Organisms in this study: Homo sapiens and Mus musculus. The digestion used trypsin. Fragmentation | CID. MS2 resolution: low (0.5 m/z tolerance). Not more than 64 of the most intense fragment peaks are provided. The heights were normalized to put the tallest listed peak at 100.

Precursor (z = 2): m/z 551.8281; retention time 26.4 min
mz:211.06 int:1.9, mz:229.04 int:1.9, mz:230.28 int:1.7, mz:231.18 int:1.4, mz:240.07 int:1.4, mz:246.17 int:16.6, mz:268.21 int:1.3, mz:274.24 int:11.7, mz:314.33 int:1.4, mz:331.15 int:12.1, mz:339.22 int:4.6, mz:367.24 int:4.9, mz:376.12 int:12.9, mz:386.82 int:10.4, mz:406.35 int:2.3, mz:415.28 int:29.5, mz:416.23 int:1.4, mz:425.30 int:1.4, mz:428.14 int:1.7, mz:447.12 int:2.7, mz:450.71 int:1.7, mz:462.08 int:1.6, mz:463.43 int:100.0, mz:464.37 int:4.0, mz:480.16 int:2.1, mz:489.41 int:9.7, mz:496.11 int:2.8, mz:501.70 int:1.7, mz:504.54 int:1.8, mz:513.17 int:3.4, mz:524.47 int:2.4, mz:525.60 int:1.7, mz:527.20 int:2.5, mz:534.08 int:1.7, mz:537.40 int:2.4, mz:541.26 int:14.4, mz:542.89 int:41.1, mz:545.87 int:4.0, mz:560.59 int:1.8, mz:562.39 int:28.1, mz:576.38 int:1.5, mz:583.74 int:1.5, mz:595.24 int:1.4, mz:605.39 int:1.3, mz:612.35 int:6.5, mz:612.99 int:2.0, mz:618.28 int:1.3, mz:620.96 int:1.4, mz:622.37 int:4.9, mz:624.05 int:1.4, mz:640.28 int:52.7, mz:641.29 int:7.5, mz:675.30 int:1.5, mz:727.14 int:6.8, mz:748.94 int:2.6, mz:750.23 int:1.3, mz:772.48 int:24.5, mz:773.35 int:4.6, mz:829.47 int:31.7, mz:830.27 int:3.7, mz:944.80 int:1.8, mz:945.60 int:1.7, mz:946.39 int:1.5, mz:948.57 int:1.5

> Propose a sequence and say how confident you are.
C[Carbamidomethyl]LGPLVSK[TMT6plex]
Reliability: 99%

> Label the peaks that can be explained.
246.17: a2
274.24: b2
331.15: b3
376.12: y1
386.82: y5 2+
406.35: y6-H2O 2+
415.28: y6 2+
463.43: y2
464.37: y2 iso1
513.17: a5
541.26: b5
542.89: parent-H2O 2+
562.39: y3
612.35: a6
622.37: b6-H2O
640.28: b6
641.29: b6 iso1
772.48: y5
773.35: y5 iso1
829.47: y6
830.27: y6 iso1

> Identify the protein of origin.
Cullin-associated NEDD8-dissociated protein 1 (CAND1, Q86VP6, Homo sapiens), residues 71 to 78 (shared; other genes: 1).